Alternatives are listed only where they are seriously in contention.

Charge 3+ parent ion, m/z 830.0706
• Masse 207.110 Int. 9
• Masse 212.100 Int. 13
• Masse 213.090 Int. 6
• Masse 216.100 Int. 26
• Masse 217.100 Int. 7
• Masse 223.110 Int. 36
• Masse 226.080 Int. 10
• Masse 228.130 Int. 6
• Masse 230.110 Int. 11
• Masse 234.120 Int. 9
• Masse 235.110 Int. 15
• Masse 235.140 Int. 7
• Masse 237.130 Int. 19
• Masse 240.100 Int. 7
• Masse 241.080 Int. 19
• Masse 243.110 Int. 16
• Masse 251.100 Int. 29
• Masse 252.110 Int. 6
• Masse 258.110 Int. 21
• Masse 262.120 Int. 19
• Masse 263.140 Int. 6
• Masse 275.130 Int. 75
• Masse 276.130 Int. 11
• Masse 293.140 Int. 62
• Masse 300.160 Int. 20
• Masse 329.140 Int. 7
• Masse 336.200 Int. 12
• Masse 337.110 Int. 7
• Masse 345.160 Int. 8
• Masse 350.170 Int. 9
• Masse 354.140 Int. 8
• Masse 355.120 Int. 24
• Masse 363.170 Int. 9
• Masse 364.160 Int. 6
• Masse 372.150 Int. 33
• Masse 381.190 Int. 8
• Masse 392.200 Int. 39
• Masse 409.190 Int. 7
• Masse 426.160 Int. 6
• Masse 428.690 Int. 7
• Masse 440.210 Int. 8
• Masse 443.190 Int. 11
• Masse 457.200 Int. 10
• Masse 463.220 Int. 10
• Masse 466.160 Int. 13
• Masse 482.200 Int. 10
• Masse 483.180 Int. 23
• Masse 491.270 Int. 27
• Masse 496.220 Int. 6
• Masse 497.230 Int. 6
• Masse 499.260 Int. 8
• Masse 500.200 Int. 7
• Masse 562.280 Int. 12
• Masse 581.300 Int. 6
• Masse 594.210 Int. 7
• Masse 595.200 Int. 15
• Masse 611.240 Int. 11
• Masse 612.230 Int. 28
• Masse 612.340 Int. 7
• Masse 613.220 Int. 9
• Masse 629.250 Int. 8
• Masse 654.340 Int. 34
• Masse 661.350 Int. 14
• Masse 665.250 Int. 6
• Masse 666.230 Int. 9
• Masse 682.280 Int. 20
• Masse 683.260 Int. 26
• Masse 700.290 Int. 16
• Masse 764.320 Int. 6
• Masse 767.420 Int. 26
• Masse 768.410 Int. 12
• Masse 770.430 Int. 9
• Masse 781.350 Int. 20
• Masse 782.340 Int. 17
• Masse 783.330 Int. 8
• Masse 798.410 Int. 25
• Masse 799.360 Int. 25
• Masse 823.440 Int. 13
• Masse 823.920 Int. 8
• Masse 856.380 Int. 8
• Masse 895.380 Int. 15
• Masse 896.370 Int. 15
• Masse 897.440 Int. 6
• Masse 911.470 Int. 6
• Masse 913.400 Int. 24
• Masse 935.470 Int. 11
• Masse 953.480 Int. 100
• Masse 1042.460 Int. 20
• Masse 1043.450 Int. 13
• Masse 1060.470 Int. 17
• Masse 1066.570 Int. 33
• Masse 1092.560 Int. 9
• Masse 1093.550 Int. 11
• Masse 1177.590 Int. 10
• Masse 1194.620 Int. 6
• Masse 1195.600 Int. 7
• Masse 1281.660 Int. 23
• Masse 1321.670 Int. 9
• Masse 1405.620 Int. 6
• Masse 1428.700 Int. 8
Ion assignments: 293.140 [y2 +HH] | 392.200 [y3 +V] | 491.270 [y4 +V] | 654.340 [y5 +Y] | 767.420 [y6 +L] | 953.480 [y8 +GE] | 1066.570 [y9 +I] | 1194.620 [y10 +Q] | 1281.660 [y11 +S] | 1428.700 [y12 +F] | 258.110 [b2 +QE] | 372.150 [b3 +N] | 500.200 [b4 +Q] | 629.250 [b5 +E] | 700.290 [b6 +A] | 799.360 [b7 +V] | 856.380 [b8 +G] | 913.400 [b9 +G] | 1060.470 [b10 +F] | 935.470 [y8-H2O] | 1177.590 [y10-NH3] | 240.100 [b2-H2O] | 241.080 [b2-NH3] | 354.140 [b3-H2O] | 355.120 [b3-NH3] | 482.200 [b4-H2O] | 483.180 [b4-NH3] | 611.240 [b5-H2O] | 612.230 [b5-NH3] | 682.280 [b6-H2O] | 683.260 [b6-NH3] | 781.350 [b7-H2O] | 782.340 [b7-NH3] | 895.380 [b9-H2O] | 896.370 [b9-NH3] | 1042.460 [b10-H2O] | 1043.450 [b10-NH3] | 1405.620 [b13-NH3] | 230.110 [a2] | 216.100 [internal-SQ] | 235.110 [internal-FS] | 243.110 [internal-NQ] | 262.120 [internal-GGF] | 263.140 [internal-YV] | 409.190 [internal-GGFF] | 443.190 [internal-NQEA] | 463.220 [internal-GELY]
ID: QENQEAVGGFFSQIGELYVVHH [near certain, 99%]
Calculated monoisotopic mass: 2487.1819 Da
Error: +3.2 ppm
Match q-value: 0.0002
Observed mass: 2487.190 Da
Termini: one end was not made by the enzyme
Order not shown by the fragments: Q1-E2, G15-E16

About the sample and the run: Source organism: Rattus norvegicus. enzyme=trypsin. Instrument = Q Exactive HF-X.